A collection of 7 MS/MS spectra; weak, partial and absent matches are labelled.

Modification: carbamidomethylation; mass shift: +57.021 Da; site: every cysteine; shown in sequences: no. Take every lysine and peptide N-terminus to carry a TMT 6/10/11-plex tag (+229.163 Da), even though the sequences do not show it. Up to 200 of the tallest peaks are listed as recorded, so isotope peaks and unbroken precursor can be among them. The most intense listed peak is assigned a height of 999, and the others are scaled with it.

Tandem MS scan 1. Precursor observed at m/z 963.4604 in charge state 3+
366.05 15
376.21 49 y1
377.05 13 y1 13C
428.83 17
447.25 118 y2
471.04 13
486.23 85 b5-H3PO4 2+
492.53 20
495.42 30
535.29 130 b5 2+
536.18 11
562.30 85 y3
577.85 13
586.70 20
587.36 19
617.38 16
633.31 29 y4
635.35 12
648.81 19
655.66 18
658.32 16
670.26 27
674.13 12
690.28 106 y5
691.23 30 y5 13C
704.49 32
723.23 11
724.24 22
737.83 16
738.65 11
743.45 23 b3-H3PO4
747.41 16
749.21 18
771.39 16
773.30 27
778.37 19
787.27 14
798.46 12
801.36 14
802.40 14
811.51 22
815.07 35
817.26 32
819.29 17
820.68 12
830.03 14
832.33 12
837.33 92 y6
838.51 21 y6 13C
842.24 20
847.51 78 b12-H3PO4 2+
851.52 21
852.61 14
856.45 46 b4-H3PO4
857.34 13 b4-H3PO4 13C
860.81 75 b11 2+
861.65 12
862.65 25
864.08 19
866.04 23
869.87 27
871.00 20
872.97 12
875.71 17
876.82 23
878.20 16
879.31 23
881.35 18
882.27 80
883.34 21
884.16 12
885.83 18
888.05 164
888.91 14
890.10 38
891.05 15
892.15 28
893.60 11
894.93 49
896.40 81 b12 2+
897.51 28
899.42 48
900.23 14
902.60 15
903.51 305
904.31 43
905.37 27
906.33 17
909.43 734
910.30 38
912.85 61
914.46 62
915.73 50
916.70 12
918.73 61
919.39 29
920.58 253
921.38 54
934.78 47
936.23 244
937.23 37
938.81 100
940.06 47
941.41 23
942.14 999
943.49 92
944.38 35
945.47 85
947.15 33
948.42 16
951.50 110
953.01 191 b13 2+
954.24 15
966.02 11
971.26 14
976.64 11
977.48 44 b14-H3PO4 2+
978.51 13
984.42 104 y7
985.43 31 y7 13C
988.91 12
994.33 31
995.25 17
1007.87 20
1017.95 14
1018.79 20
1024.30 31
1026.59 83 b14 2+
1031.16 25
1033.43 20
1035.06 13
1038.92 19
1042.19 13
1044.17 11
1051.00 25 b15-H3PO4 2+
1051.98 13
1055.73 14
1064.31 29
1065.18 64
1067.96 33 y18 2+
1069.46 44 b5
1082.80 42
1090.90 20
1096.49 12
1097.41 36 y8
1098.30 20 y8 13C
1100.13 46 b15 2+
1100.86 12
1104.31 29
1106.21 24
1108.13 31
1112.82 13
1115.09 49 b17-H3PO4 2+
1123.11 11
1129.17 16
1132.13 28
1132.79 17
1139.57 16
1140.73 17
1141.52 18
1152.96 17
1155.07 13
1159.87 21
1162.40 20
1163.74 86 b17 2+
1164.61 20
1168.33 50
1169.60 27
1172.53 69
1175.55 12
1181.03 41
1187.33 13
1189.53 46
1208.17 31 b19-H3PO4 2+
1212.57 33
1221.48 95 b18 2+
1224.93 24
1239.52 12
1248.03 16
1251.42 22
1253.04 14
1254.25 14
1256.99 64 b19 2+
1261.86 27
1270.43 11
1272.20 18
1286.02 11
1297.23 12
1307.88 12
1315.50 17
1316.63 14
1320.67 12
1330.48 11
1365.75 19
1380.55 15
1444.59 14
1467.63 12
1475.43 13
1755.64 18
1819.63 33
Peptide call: KS(ph)SLDSNSSEM(ox)AIM(ox)M(ox)GADAK
Certainty: 50%
Other possibilities: KSS(ph)LDSNSSEM(ox)AIM(ox)M(ox)GADAK, 40%

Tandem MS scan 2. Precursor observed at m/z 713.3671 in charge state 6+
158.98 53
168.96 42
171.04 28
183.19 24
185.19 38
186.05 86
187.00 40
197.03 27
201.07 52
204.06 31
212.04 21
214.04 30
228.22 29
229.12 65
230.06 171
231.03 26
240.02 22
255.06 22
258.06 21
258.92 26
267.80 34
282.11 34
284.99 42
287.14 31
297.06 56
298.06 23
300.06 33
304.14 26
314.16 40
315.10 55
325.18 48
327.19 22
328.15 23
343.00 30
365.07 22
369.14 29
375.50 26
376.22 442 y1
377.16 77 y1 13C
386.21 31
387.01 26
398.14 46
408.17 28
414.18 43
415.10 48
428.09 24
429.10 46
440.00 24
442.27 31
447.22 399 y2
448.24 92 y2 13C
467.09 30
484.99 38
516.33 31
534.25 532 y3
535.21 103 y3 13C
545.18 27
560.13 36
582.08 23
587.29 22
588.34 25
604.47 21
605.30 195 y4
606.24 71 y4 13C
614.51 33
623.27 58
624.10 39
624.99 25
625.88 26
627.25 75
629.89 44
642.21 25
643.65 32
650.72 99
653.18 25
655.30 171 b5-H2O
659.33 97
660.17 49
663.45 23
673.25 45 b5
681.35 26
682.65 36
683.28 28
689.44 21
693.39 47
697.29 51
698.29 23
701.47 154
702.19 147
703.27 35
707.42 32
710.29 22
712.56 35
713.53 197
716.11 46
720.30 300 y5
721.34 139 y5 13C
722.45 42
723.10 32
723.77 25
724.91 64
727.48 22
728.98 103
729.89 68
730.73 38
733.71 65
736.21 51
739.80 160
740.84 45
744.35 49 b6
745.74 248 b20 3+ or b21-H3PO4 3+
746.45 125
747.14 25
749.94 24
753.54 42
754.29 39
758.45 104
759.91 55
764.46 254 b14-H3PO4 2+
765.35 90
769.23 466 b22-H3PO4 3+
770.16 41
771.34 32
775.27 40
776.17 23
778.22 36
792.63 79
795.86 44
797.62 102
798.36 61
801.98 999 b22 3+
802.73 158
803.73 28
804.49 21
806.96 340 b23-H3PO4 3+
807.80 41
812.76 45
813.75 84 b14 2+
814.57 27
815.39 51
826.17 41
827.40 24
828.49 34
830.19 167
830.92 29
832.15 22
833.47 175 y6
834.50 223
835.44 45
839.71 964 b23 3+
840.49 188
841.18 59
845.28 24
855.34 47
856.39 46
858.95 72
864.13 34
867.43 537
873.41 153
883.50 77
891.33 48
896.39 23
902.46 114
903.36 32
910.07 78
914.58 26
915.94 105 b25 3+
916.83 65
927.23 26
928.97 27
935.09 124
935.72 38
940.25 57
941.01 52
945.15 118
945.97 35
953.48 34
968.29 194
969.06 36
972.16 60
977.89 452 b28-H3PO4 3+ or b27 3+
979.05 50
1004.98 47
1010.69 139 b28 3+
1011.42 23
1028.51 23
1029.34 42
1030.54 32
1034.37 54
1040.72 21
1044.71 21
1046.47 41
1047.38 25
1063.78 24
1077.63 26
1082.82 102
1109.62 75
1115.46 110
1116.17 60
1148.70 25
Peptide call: SLDGAAAVDSADRS(ph)PRPTSAPAITQGQVAEGGVLDASAK
Certainty: 60%
Other possibilities: S(ph)LDGAAAVDSADRSPRPTSAPAITQGQVAEGGVLDASAK, 25%; SLDGAAAVDS(ph)ADRSPRPTSAPAITQGQVAEGGVLDASAK, 5%

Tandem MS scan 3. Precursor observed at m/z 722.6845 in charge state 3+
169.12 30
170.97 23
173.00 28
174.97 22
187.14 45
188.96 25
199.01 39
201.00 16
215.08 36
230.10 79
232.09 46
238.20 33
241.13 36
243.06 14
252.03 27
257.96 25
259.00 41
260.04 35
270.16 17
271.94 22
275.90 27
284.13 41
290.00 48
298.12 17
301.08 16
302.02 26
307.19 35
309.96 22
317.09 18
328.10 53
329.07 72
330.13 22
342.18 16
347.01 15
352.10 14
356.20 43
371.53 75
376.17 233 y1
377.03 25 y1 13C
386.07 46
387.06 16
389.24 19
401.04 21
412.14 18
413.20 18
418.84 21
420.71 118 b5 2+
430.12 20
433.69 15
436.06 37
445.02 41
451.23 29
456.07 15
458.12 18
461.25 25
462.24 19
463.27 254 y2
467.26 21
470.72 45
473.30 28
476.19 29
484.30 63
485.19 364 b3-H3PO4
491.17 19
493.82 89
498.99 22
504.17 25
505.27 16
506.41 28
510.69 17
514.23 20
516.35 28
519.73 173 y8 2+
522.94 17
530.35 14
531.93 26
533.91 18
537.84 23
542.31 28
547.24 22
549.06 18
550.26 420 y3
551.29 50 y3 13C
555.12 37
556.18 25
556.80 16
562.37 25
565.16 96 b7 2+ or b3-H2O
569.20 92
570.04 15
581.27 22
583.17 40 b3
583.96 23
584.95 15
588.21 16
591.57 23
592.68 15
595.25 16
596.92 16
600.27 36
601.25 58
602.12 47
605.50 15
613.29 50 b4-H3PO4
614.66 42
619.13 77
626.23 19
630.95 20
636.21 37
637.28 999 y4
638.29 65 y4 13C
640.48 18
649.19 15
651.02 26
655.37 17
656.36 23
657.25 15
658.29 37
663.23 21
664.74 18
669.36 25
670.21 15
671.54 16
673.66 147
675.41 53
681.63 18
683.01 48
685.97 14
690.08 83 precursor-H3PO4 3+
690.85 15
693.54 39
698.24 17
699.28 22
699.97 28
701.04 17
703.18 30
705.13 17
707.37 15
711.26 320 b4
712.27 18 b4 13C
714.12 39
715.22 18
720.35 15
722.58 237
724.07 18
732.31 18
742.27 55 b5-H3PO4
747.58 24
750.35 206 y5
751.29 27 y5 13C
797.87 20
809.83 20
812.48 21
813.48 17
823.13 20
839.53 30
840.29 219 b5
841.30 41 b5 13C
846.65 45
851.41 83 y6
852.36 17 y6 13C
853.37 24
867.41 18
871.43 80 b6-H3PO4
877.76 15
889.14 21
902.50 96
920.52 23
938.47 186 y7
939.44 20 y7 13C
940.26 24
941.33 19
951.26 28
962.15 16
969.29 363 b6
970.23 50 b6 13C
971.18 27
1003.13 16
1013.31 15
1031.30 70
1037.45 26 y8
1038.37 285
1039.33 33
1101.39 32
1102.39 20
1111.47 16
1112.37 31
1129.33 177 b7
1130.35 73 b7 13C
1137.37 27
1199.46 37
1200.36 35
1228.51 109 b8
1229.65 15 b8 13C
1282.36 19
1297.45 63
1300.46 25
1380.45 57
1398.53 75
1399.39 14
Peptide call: S(ph)SVQEECVSTISSSK
Certainty: 55%
Other possibilities: SS(ph)VQEECVSTISSSK, 45%

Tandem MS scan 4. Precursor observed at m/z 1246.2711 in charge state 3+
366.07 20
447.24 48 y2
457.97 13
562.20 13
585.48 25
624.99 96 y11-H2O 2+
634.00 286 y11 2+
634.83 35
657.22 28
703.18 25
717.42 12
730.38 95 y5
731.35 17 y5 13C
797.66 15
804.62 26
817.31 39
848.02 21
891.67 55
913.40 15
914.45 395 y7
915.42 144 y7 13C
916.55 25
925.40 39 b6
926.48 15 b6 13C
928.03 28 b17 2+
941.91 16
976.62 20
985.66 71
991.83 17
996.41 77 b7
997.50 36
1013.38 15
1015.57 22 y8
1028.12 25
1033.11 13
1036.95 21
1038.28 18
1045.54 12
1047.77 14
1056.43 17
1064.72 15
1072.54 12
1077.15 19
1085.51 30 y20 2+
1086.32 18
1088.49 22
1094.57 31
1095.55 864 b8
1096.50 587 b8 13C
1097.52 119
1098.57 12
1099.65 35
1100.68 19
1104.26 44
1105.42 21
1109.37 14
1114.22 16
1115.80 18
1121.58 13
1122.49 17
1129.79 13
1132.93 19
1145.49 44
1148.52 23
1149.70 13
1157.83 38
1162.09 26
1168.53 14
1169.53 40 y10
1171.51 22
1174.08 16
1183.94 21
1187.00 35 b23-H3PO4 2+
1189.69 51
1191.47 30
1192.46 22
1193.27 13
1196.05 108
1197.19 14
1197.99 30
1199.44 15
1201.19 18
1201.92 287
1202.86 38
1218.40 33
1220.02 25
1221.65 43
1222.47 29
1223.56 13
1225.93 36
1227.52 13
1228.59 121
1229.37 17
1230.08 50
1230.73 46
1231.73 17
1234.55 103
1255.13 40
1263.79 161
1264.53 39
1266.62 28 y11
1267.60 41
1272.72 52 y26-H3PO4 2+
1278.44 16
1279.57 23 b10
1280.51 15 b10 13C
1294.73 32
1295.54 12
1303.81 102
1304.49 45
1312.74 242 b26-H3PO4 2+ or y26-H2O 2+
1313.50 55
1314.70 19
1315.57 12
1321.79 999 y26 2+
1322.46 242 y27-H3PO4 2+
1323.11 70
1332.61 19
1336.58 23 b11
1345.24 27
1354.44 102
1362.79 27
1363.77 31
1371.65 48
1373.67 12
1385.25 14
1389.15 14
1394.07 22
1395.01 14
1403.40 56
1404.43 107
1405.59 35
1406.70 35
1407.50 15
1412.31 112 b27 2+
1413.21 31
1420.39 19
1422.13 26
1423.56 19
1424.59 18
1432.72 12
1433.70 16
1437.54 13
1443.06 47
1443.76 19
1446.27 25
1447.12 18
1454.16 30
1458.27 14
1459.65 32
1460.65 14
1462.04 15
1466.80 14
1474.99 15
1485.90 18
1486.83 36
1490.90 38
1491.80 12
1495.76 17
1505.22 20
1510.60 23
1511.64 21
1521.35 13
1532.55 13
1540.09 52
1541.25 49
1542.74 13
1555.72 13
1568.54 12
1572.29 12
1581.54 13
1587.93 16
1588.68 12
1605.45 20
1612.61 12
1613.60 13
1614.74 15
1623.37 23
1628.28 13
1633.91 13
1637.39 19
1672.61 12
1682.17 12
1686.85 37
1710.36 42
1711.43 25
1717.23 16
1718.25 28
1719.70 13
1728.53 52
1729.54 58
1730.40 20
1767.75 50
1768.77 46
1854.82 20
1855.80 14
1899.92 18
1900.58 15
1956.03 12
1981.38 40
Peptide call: AYLGYQAVPSGSSGSLSTSSSSS(ph)PPGTPSPADAK
Certainty: 50%
Other possibilities: AYLGYQAVPSGSSGSLSTSSSS(ph)SPPGTPSPADAK, 15%; AYLGYQAVPSGSSGSLSTSSS(ph)SSPPGTPSPADAK, 10%; AYLGYQAVPSGSSGSLSTSS(ph)SSSPPGTPSPADAK, 10%; something unlisted, 15%

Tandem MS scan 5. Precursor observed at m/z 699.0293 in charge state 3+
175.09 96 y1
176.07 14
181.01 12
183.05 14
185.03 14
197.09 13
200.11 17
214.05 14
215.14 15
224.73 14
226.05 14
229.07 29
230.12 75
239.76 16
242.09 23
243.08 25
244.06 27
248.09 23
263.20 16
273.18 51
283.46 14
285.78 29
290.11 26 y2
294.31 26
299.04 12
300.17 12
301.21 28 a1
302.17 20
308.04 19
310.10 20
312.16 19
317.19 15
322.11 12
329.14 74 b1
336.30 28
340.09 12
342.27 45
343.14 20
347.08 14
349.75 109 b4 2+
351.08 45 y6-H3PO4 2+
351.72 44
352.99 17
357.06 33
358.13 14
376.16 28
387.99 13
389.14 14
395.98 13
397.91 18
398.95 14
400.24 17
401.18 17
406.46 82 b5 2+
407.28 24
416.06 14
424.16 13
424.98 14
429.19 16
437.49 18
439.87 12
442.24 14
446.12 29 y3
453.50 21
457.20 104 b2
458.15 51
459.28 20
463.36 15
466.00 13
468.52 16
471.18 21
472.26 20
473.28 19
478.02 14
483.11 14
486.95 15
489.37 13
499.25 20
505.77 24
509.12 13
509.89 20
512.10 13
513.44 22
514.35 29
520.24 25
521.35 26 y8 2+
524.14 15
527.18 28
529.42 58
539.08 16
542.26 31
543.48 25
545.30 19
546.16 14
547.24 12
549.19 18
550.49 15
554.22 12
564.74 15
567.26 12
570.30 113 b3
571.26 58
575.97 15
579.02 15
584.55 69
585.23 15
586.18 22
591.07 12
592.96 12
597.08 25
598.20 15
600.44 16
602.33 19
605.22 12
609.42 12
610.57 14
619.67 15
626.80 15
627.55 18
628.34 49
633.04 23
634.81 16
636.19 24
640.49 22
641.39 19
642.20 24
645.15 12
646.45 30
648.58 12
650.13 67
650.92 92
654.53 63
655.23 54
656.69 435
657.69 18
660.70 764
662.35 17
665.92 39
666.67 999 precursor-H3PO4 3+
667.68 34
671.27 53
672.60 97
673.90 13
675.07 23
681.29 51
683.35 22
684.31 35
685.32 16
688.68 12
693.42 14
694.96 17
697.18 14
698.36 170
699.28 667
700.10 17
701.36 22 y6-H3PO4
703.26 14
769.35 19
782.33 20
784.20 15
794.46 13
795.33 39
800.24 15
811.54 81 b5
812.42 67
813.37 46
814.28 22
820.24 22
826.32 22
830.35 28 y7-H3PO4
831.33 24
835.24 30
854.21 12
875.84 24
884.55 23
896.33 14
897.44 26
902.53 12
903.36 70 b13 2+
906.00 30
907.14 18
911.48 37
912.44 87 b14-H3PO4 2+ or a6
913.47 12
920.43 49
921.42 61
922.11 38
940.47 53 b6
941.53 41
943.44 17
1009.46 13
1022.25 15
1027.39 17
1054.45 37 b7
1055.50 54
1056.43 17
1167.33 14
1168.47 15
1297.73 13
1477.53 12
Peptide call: VQIQLENLESS(ph)VRDR
Certainty: 75%
Other possibilities: VQIQLENLES(ph)SVRDR, 25%

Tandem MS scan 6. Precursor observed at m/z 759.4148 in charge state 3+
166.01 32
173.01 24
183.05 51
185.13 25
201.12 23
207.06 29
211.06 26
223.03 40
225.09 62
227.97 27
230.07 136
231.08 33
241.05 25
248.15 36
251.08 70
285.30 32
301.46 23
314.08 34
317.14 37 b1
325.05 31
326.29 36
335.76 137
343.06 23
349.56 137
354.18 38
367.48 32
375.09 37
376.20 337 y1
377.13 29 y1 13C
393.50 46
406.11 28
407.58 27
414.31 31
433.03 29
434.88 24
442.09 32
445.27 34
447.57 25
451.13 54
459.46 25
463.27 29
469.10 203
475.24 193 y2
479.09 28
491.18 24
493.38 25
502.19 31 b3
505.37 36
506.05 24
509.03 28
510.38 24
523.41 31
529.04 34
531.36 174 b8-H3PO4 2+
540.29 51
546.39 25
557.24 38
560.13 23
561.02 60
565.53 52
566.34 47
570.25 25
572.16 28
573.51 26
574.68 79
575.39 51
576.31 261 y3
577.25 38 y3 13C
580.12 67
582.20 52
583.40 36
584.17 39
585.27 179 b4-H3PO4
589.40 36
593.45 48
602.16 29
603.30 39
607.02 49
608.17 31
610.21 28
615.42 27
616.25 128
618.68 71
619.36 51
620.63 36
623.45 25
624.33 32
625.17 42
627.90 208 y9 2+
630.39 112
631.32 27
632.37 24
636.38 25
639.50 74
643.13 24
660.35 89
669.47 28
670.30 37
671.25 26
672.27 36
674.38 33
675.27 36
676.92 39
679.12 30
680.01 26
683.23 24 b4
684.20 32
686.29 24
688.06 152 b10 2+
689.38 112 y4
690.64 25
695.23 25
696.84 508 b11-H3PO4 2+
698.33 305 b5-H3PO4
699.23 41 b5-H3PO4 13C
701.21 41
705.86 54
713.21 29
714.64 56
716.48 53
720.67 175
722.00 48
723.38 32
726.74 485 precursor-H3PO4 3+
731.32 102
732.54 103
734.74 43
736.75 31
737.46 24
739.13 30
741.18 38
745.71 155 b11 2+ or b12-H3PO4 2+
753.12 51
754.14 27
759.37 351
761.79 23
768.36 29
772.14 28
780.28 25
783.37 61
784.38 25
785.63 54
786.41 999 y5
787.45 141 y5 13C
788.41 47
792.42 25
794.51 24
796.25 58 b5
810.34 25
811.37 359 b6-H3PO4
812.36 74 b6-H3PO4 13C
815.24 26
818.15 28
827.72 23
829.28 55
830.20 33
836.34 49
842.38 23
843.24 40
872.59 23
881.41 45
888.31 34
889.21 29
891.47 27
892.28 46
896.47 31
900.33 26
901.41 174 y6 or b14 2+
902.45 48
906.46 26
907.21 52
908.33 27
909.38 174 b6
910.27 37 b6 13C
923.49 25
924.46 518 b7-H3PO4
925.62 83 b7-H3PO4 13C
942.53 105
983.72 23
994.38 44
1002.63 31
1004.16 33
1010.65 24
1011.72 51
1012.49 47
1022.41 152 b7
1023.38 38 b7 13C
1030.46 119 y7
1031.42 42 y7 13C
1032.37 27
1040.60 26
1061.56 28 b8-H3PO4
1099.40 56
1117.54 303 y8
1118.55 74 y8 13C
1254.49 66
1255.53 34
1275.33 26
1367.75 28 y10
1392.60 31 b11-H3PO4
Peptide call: SQGT(ph)LIIHSEDPLTVK
Certainty: 65%
Other possibilities: S(ph)QGTLIIHSEDPLTVK, 35%

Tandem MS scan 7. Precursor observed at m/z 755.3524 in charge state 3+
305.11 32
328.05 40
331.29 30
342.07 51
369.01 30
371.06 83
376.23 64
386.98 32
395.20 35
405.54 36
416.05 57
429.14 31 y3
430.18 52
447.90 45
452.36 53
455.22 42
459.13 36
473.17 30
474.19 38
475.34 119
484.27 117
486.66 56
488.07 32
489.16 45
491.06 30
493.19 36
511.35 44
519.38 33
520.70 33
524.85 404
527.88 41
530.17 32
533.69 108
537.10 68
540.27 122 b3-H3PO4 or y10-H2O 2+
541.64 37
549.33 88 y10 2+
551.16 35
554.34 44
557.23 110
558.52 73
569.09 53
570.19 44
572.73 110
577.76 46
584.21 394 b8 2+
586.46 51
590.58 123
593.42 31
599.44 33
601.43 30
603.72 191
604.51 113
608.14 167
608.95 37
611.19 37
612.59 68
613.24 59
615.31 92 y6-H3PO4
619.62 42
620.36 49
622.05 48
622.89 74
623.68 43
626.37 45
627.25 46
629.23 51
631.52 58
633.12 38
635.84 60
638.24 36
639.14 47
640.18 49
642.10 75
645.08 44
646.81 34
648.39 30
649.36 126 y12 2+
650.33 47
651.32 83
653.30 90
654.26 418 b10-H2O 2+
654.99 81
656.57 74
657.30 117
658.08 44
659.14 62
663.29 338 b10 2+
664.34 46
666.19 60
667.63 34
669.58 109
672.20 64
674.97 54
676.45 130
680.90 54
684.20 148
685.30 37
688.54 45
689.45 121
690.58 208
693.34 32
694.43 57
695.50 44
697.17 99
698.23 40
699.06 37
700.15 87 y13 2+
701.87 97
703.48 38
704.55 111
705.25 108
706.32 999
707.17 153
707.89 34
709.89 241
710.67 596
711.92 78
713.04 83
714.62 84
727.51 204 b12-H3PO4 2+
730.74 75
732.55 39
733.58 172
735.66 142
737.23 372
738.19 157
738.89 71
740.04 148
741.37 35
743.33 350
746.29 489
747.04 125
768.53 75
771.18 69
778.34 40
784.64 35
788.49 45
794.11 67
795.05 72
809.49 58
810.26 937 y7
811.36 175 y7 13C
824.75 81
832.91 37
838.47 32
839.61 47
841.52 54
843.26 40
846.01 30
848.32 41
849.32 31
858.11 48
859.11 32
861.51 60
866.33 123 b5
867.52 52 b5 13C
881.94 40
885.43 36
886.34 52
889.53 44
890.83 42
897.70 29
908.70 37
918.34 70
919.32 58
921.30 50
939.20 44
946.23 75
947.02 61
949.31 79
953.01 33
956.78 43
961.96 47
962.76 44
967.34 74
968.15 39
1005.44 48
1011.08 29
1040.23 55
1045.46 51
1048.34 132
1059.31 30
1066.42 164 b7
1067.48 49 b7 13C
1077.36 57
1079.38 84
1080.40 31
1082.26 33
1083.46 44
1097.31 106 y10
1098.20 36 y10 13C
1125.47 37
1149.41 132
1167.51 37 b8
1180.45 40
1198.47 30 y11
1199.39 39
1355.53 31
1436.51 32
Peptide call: S(ph)IQDLTVTGTEPGQVS(ph)SR
Certainty: 50%
Other possibilities: S(ph)IQDLTVTGTEPGQVSS(ph)R, 45%

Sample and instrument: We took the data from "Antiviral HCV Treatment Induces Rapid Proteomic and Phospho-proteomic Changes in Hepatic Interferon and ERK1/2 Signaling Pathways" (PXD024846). Origin (species): Homo sapiens. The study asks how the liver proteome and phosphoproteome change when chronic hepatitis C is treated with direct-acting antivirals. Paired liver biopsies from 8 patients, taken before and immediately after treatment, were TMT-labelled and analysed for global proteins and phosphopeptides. Acquisition was done on Orbitrap Fusion. Low-resolution MS/MS; allow 0.5 m/z on fragment masses.